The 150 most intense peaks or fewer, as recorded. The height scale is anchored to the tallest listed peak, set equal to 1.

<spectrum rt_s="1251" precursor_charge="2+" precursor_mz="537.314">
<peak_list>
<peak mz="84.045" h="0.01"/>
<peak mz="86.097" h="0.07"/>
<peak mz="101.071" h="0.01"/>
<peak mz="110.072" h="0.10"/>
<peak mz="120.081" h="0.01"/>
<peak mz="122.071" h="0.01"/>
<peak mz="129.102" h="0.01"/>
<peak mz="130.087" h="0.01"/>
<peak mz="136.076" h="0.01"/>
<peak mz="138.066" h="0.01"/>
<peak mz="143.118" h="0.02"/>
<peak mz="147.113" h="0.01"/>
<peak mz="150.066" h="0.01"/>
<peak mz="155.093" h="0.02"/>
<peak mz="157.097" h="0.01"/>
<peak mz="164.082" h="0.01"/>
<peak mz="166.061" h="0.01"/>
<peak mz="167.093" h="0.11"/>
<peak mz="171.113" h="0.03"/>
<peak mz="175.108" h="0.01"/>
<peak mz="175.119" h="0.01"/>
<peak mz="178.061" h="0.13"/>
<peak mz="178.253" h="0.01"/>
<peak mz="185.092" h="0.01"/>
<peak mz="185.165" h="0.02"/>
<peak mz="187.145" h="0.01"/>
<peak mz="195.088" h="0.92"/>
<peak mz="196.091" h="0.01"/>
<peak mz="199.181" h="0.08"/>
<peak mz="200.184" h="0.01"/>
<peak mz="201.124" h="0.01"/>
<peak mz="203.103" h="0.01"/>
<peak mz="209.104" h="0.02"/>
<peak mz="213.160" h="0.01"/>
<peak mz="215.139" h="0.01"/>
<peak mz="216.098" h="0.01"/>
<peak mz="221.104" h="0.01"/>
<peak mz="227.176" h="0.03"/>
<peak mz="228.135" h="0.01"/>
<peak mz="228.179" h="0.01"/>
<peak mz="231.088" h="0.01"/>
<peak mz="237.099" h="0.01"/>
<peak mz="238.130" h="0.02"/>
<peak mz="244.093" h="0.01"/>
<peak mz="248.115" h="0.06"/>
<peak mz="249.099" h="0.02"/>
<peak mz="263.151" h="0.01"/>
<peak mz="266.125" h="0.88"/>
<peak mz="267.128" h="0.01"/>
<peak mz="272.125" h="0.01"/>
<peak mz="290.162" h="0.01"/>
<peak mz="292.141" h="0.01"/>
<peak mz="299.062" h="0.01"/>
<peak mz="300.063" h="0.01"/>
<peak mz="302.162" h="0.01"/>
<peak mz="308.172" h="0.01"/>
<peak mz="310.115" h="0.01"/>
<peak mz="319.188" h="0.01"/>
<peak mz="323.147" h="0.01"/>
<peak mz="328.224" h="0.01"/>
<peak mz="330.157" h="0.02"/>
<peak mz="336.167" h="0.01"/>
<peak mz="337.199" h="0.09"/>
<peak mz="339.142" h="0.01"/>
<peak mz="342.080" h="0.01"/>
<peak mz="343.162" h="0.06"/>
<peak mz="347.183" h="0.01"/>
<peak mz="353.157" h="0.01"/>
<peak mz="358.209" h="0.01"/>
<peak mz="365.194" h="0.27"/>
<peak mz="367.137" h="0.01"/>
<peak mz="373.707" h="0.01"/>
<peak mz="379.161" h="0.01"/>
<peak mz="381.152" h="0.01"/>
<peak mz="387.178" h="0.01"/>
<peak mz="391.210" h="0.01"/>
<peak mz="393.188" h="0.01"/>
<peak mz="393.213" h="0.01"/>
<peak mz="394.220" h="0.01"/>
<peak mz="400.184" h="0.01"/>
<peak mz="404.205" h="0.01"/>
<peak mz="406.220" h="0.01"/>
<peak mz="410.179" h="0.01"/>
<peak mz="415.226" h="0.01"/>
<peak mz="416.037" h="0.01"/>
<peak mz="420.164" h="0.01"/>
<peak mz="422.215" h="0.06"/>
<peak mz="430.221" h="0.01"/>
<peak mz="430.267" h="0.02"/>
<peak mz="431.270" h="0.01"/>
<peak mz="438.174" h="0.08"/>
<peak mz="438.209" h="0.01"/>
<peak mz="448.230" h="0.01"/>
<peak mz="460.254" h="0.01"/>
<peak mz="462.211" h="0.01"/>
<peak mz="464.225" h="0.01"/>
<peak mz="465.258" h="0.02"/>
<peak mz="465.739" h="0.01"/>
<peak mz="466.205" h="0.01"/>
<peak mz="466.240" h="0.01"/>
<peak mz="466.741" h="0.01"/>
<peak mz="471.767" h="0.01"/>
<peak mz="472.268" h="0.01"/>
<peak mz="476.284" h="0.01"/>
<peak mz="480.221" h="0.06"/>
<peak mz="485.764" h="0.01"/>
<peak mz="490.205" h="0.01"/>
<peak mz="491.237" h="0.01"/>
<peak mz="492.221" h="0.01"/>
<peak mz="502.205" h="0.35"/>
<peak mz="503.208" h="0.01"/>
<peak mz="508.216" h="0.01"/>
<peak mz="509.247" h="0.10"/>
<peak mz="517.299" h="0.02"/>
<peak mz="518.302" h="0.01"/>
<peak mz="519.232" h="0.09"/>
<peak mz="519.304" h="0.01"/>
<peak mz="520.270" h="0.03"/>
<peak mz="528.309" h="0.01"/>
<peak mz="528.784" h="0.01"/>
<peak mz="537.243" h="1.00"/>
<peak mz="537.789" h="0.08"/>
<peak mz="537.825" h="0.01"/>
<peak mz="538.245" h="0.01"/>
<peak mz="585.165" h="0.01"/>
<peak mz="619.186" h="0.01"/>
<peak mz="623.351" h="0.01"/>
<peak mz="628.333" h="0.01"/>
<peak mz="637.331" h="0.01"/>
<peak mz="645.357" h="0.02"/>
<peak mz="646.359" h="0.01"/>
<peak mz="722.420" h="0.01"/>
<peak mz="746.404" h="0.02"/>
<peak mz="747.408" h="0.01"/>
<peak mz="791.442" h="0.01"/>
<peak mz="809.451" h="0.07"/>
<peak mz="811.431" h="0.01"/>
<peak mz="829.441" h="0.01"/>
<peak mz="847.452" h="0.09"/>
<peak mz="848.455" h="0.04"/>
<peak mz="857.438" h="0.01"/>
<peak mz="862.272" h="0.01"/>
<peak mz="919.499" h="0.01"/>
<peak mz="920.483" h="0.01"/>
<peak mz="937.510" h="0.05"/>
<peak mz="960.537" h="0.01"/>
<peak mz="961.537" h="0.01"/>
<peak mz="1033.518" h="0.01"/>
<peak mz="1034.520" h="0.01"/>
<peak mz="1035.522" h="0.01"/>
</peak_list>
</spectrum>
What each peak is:
  365.194 y7-17^2
  847.452 y8
  199.181 a2
  86.097 immonium L/I
  848.455 y8 isotope
  227.176 b2
  746.404 y7
  430.267 y4
  517.299 y5
  645.357 y6
  147.113 y1
  528.309 p-18^2
  960.537 y9
  747.408 y7 isotope
  129.102 y1-18
  200.184 a2 isotope
  628.333 y6-17
  471.767 y9-18^2
  130.087 y1-17
  961.537 y9 isotope
  101.071 immonium Q
  646.359 y6 isotope
  829.441 y8-18
  415.226 y8-18^2
  328.224 b3
  373.707 y7^2
  472.268 y9-18^2 isotope
  84.045 immonium Q-17
  431.270 y4 isotope
  518.302 y5 isotope
  228.179 b2 isotope
Call: LLTTQSPSVK
Probability correct: 85%
Runners-up: none in contention
PTMs: none; Calculated monoisotopic mass: 1072.6128 Da; Cleavages seen: 7 of 9; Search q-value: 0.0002; Taxon: Homo sapiens; Precursor neutral mass: 1072.613 Da; Specificity: one end was not made by the enzyme; Order not shown by the fragments: P7-V9

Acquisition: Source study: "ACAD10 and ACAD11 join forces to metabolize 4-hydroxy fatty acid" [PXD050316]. Sampled organism(s): Homo sapiens. The sample: material: cell lysate affinity pull-down; extract: anti-HA pull-down. Cleaved with trypsin. Instrument: Orbitrap Fusion Lumos (fragmentation by HCD).